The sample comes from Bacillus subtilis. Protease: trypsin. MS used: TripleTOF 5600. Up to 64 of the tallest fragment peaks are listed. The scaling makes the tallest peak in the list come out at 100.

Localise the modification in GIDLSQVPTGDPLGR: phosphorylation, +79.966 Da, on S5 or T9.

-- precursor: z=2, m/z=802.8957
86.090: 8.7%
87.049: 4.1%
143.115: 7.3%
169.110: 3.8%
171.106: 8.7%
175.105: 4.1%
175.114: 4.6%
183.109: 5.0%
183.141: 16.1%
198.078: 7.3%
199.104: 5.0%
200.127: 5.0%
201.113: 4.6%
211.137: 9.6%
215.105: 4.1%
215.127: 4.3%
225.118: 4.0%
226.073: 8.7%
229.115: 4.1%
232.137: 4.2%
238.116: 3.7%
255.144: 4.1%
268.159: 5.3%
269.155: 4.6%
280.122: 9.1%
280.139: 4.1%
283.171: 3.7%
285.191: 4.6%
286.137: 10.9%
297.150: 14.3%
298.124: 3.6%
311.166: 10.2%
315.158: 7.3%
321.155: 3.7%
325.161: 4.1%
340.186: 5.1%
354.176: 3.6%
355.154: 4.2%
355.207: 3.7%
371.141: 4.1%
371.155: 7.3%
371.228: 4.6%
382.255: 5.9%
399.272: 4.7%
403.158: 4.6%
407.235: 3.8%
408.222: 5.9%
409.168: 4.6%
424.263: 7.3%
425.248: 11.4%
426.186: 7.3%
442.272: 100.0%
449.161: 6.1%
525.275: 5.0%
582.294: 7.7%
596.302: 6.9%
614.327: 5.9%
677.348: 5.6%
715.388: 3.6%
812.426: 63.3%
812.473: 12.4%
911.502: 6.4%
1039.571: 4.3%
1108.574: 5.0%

S5 bears the modification, and the peptide is GIDLS[+79.9663]QVPTGDPLGR. Localization to S5 is in line with y(8) at 812.426, y(9) at 911.502 and y(10) at 1039.571; localization to T9 is not.

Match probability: 99%
Ion assignments: {"y(2)": 232.137, "y(4)": 442.272, "y(6)": 614.327, "y(7)": 715.388, "y(8)": 812.426, "y(9)": 911.502, "y(10)": 1039.571, "b(3)": 286.137, "y(4)-NH3": 425.248, "y(11)-H3PO4": 1108.574, "b(6)-H3PO4": 596.302, "int. PTGD": 371.155}